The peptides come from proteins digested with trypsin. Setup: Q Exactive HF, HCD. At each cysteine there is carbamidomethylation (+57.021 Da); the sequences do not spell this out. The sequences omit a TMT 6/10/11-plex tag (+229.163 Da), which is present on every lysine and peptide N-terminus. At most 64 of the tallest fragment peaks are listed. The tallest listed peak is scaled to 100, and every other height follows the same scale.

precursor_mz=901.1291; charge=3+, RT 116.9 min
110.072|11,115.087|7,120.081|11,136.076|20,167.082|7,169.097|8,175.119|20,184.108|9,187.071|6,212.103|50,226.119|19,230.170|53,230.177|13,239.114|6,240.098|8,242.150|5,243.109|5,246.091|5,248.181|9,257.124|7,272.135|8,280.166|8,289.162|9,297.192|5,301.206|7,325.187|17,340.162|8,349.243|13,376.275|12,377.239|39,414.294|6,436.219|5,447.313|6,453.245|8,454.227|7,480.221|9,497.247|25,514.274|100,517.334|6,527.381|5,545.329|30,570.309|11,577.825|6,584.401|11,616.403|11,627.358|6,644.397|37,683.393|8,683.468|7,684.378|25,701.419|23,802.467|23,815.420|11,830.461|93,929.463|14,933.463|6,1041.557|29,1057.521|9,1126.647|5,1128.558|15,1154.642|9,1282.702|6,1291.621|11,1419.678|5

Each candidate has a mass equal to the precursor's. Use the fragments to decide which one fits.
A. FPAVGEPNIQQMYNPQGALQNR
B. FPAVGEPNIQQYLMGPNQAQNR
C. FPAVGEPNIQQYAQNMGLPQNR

Choice C (FPAVGEPNIQQYAQNMGLPQNR).

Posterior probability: 0.99
What each peak is: 175.119 = y1, 289.162 = y2, 514.274 = y4, 627.358 = y5, 684.378 = y6, 815.420 = y7, 929.463 = y8, 1057.521 = y9, 1128.558 = y10, 1291.621 = y11, 1419.678 = y12, 377.239 = b1, 545.329 = b3, 644.397 = b4, 701.419 = b5, 830.461 = b6, 1041.557 = b8, 1154.642 = b9, 1282.702 = b10, 272.135 = y2-NH3, 497.247 = y4-NH3, 349.243 = a1, 517.334 = a3, 616.403 = a4, 802.467 = a6, 1126.647 = a9, 169.097 = PA internal, 184.108 = PN-CO internal, 187.071 = GE internal, 212.103 = PN internal, 226.119 = PQ internal, 242.150 = IQ internal, 243.109 = QN internal, 246.091 = NM internal, 257.124 = QQ internal, 325.187 = PNI internal, 340.162 = PQN internal, 453.245 = PNIQ internal, 454.227 = EPNI internal, 120.081 = Imm-F, 136.076 = Imm-Y, 230.170 = cleaved tag